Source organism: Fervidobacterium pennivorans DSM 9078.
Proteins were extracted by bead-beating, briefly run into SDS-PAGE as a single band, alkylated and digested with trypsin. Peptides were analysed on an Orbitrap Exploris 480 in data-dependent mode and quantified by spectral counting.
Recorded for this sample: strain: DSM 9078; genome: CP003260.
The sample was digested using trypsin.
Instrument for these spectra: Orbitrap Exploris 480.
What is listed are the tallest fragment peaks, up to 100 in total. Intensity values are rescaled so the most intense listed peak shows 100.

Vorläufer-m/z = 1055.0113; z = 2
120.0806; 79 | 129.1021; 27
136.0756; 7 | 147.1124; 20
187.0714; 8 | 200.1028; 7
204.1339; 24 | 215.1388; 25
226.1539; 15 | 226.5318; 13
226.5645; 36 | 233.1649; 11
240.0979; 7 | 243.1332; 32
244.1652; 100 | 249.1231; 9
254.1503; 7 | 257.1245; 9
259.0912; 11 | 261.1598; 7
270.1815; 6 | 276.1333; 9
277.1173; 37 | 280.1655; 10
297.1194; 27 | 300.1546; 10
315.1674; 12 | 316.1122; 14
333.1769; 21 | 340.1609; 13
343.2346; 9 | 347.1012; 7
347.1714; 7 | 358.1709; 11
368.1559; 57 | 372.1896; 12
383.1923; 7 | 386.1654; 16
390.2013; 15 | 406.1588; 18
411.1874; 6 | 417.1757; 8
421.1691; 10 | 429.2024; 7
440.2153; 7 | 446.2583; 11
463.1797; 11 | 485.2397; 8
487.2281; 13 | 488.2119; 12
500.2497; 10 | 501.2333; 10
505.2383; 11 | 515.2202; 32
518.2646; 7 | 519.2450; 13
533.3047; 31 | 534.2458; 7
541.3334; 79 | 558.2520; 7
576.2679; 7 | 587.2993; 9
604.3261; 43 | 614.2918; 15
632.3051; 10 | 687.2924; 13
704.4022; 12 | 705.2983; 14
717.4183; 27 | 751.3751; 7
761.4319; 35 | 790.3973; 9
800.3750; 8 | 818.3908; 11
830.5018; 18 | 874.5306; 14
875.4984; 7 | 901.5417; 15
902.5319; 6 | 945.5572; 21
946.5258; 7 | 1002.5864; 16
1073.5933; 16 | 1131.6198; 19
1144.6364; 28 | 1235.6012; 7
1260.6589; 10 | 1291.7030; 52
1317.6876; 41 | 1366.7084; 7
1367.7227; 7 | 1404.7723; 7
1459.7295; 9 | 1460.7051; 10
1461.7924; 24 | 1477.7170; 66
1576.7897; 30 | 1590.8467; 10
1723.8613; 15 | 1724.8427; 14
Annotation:
| m/z | ion |
|---|---|
| 147.1124 | y(1)+ +K |
| 204.1339 | y(2)+ +G |
| 333.1769 | y(3)+ +E |
| 446.2583 | y(4)+ +I |
| 604.3261 | y(6)+ +AS |
| 717.4183 | y(7)+ +L |
| 830.5018 | y(8)+ +L |
| 901.5417 | y(9)+ +A |
| 1002.5864 | y(10)+ +T |
| 1131.6198 | y(11)+ +E |
| 1260.6589 | y(12)+ +E |
| 1317.6876 | y(13)+ +G |
| 1477.7170 | y(14)+ +C[Carbamidomethyl] |
| 1576.7897 | y(15)+ +V |
| 1723.8613 | y(16)+ +F |
| 187.0714 | b(2)+ +EG |
| 386.1654 | b(5)+ +AGA |
| 632.3051 | b(7)+ +FV |
| 129.1021 | y(1)-H2O+ |
| 315.1674 | y(3)-H2O+ |
| 587.2993 | y(6)-NH3+ |
| 1459.7295 | y(14)-H2O+ |
| 1460.7051 | y(14)-NH3+ |
| 240.0979 | b(3)-H2O+ |
| 297.1194 | b(4)-H2O+ |
| 368.1559 | b(5)-H2O+ |
| 515.2202 | b(6)-H2O+ |
| 614.2918 | b(7)-H2O+ |
| 358.1709 | a(5)+ |
| 200.1028 | internal AGA |
| 257.1245 | internal GAGA |
| 276.1333 | internal GAF |
| 300.1546 | internal IEG |
| 316.1122 | internal GEE |
| 347.1012 | internal C[Carbamidomethyl]GE |
| 347.1714 | internal AGAF |
| 120.0806 | F immonium |
Proposed peptide: EGAGAFVC[Carbamidomethyl]GEETALLASIEGK, 0.99
PTMs: carbamidomethylation on C8; Mass error: -0.7 ppm; Bonds covered: 16 of 20; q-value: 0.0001; From protein: NADH:ubiquinone oxidoreductase, NADH-binding (51 kD) subunit (Ferpe_0861, H9UBT2); Taxon: Fervidobacterium pennivorans; Observed mass: 2108.008 Da
Probable second peptide in the scan: ELFEEGIFAQAIGYPTVPK/2 at m/z 1055.05, with b(2)+ 243.1332, y(2)+ 244.1652, y(3)+ 343.2346, b(3)+ 390.2013, b(4)+ 519.2450, y(5)+ 541.3334, y(6)+ 704.4022, b(7)+ 818.3908, y(10)+ 1073.5933, y(11)+ 1144.6364, b(11)+ 1235.6012, y(12)+ 1291.7030, y(15)+ 1590.8467